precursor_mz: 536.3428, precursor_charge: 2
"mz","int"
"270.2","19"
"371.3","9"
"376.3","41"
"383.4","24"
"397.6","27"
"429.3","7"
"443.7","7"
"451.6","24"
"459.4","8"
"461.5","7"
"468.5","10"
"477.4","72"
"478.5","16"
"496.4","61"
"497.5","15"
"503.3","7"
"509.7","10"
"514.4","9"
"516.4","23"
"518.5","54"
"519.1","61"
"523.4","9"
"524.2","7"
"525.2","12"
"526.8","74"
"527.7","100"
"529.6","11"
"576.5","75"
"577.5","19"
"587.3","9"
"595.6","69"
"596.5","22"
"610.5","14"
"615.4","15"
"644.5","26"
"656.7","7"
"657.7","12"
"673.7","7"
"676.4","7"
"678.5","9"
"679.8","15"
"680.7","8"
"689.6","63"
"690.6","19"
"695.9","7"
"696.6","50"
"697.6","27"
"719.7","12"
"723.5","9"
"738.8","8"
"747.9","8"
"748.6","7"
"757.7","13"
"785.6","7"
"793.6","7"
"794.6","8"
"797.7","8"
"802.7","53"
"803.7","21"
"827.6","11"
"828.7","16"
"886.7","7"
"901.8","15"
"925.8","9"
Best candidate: GLVLLVTTQK (prob. 99%)
Chemical formula: C49H90N12O14
Error: +1.0 ppm
Share of listed intensity explained: 57%
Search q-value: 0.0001
Peak assignments:
y3 376.3
y4 477.4
y5 576.5
y6 689.6
y7 802.7
y8 901.8
y8++ 451.6
b3 270.2
b4 383.4
b5 496.4
b6 595.6
b7 696.6
b8 797.7
b9 925.8
y4-H2O 459.4
y7-NH3 785.6
b7-H2O 678.5
prec-H2O++ 527.7
b5 13C 497.5
b6 13C 596.5
y6 13C 690.6
b7 13C 697.6
y7 13C 803.7

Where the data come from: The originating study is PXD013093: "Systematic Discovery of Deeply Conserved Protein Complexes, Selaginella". Sample species: Selaginella moellendorffii. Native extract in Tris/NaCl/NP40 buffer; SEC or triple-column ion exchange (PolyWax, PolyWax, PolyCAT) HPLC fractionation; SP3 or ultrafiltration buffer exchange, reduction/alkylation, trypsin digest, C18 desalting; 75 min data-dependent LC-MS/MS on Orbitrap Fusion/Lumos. The sample: run type: fraction series; material: green tissue; extract: native protein extract, size exclusion chromatography; fraction: SEC fraction 20. Digestion enzyme: trypsin. Source instrument: Orbitrap Fusion Lumos. Fragment m/z values are accurate only to about 0.5.